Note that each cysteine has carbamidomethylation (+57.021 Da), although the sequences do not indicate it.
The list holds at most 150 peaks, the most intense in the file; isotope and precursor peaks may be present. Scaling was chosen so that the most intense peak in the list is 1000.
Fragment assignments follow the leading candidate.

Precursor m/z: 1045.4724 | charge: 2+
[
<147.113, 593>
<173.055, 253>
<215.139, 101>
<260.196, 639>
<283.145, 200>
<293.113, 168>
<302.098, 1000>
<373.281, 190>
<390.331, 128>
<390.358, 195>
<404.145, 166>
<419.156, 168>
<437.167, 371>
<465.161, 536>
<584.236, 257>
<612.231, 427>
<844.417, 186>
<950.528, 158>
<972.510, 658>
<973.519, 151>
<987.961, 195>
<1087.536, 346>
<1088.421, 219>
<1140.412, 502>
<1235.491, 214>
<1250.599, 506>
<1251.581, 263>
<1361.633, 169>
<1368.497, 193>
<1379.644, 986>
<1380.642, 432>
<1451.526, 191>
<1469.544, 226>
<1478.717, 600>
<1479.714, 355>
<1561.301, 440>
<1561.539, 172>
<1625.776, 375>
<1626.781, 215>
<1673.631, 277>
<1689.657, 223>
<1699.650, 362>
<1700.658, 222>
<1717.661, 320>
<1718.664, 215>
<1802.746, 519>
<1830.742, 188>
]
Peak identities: y(1) 147.113, y(2) 260.196, y(3) 373.281, y(9) 950.528, y(10) 1087.536, y(11) 1250.599, y(12) 1379.644, y(13) 1478.717, y(14) 1625.776, y(17)^2 987.961, b(2) 173.055, b(3) 302.098, b(4) 465.161, b(5) 612.231, b(9) 1140.412, b(12) 1368.497, b(13) 1469.544, b(15) 1717.661, b(16) 1830.742, y(12)-H2O 1361.633, b(13)-H2O 1451.526, b(15)-H2O 1699.650, a(4) 437.167, a(5) 584.236, a(15) 1689.657, a(16) 1802.746, internal TI 215.139, internal EY 293.113, y(12) 13C 1380.642, y(13) 13C 1479.714, y(14) 13C 1626.781, b(15)-H2O 13C 1700.658, b(15) 13C 1718.664
Interpretation: DGEYFVEYDGGNTFTILK + a sodium ion in place of a proton (+21.982 Da) (site open)
Chance of being right: 90%
Also possible: none

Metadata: Species of origin: Rattus norvegicus. Cleaved with trypsin.